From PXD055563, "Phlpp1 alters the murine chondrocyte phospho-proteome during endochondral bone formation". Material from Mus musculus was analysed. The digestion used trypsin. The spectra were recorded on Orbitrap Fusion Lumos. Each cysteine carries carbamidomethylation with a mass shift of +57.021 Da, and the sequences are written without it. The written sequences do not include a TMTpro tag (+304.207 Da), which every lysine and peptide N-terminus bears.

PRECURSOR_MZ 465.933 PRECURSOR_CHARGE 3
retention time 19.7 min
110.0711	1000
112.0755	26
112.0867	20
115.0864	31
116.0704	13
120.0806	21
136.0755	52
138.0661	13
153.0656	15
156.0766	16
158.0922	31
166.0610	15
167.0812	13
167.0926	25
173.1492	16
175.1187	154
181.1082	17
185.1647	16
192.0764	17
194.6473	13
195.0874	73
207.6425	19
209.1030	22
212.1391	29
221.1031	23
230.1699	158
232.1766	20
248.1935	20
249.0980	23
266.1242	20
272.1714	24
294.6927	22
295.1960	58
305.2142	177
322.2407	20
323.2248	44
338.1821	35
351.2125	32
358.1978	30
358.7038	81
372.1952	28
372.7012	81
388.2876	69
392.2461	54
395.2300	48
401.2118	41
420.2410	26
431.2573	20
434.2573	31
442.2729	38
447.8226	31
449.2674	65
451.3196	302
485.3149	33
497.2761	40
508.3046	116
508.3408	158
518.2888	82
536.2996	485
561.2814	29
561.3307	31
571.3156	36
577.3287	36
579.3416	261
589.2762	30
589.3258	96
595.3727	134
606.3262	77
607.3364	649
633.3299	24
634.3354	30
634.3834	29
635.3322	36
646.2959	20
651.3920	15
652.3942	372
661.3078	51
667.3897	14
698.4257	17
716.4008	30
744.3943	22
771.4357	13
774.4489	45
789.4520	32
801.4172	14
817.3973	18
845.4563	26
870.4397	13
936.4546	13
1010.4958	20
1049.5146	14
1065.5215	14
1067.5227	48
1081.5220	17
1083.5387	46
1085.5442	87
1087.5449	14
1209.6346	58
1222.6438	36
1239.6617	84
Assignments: y1 +K 451.32, y2 +G 508.34, y3 +S 595.37, y4 +G 652.39, y5 +H 789.45, y5²⁺ 395.23, b1 +S 392.25, b2 +G 449.27, b3 +S 536.30, b4 +A 607.34, b5 +H 744.39, b5²⁺ 372.70, b6 +G 801.42, b6²⁺ 401.21, y4-H2O 634.38, y5-H2O 771.44, b2-H2O 431.26, b3-H2O 518.29, b4-H2O 589.33, b7-H2O 870.44, a3 508.30, a4 579.34, a5 716.40, int HG-CO 167.09, int AH-CO 181.11, int HG 195.09, int AH 209.10, int AHG 266.12, immonium H 110.07, whole tag 305.21
Candidate peptides:
- SGSAHGSGK (99%)
Intensity explained: 65% | Cleavages seen: 8 of 8 | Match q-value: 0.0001 | Source protein: Transformer-2 protein homolog beta (Tra2b, P62996) | Location: 20-28 | Species: Mus musculus | Neutral mass: 1394.777 Da